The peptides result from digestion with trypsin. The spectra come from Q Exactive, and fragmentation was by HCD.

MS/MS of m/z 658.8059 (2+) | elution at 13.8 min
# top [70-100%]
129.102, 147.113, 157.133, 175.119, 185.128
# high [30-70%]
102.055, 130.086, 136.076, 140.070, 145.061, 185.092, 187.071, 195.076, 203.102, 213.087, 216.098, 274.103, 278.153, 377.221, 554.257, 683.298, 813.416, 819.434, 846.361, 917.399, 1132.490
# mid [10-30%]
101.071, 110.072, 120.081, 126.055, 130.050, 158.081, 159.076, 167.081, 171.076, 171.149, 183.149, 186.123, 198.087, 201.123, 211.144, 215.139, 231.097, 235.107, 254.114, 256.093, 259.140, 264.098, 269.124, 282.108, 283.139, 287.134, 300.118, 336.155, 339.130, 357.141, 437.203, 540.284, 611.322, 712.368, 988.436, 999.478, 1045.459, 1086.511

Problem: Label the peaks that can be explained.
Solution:
157.133	a2
185.128	b2
175.119	y1
136.076	immonium Y
216.098	int ASG
917.399	y7
846.361	y6
1132.490	y10
102.055	immonium E
683.298	y5
554.257	y4
287.134	int ASGA
198.087	int ASG-H2O
1045.459	y9
988.436	y8

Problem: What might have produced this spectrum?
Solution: LASGAAYETYDR [probable]

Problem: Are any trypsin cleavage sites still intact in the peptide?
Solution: It has none.